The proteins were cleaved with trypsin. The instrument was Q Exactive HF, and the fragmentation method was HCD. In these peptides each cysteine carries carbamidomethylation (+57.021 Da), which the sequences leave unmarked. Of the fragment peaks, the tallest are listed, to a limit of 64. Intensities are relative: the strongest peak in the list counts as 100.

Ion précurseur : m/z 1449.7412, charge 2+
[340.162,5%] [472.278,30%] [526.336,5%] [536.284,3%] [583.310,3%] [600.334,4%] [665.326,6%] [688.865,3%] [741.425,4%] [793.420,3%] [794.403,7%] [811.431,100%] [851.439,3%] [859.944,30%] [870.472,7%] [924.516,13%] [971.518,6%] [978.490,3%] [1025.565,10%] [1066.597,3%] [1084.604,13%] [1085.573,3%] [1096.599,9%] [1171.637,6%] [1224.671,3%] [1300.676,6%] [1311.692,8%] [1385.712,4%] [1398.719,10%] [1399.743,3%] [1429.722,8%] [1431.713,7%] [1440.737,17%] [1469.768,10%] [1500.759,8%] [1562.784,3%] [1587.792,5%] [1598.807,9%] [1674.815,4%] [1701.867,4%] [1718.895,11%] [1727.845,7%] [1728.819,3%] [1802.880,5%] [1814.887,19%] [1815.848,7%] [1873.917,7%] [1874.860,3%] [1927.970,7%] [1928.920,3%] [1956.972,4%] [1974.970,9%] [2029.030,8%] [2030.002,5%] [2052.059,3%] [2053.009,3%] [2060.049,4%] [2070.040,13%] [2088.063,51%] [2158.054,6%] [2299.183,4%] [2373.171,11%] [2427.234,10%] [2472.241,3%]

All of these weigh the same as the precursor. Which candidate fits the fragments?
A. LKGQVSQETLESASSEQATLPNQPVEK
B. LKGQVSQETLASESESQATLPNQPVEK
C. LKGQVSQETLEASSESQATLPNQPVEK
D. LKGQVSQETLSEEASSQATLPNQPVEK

D.

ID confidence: 0.99
What each peak is: y7 = 811.431, b20 = 2088.063, y4 = 472.278, y17 = 1814.887, p-H2O²⁺ = 1440.737, b20-H2O = 2070.040, b10 = 1084.604, y8 = 924.516, y22 = 2373.171, b23 = 2427.234, y13 = 1398.719, y9 = 1025.565, y14 = 1469.768, b19 = 1974.970, y10 = 1096.599, y15 = 1598.807, y19 = 2029.030, b13 = 1429.722, y12 = 1311.692, b14 = 1500.759, b18 = 1873.917, b15²⁺ = 794.403, y16 = 1727.845, b8 = 870.472, y18 = 1927.970, b12 = 1300.676, b11 = 1171.637, y20 = 2158.054, int. PNQPVE = 665.326, b9 = 971.518, b17 = 1802.880, int. PNQ = 340.162, b15 = 1587.792, b5 = 526.336, b19-H2O = 1956.972, b7 = 741.425, b16 = 1674.815, a20 = 2060.049, y5 = 600.334, b10-H2O = 1066.597, y5-NH3 = 583.310, int. PNQPV = 536.284, y23 = 2472.241, y7-H2O = 793.420, y11 = 1224.671